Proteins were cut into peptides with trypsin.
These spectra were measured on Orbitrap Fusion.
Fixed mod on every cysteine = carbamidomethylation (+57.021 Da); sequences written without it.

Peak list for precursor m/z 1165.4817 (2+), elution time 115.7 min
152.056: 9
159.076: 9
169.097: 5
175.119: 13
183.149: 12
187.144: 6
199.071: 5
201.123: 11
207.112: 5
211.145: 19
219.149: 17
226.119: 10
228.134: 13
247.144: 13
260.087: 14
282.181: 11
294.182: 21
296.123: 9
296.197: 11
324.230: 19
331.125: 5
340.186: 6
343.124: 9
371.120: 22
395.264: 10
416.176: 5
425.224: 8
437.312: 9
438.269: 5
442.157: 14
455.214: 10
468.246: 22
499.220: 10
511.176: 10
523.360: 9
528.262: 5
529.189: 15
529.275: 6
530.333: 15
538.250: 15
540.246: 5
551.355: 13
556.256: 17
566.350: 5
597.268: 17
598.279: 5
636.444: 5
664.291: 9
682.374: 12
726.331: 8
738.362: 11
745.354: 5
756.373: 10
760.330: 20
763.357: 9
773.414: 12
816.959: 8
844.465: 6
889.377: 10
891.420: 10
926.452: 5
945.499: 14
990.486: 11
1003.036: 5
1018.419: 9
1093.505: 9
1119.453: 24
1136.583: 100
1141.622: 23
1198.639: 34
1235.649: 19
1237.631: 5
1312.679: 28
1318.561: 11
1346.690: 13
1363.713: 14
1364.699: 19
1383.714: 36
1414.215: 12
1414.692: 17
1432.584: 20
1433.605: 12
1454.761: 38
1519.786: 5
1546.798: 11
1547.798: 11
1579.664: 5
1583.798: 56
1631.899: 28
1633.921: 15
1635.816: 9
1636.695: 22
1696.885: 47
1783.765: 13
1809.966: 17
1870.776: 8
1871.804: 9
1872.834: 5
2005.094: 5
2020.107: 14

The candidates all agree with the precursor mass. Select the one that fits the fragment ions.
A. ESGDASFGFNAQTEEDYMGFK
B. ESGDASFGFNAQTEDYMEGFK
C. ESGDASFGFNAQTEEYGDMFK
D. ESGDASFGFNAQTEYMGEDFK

Choice C (ESGDASFGFNAQTEEYGDMFK). b and y ions with a match: 11 for A, 10 for B, 14 for C and 11 for D.

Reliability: almost certain, 99%
Ion assignments: 294.182 is y2, 425.224 is y3, 540.246 is y4, 597.268 is y5, 760.330 is y6, 889.377 is y7, 1018.419 is y8, 1119.453 is y9, 1318.561 is y11, 1432.584 is y12, 1579.664 is y13, 1636.695 is y14, 1783.765 is y15, 1870.776 is y16, 199.071 is b2-H2O, 371.120 is b4-H2O, 442.157 is b5-H2O, 529.189 is b6-H2O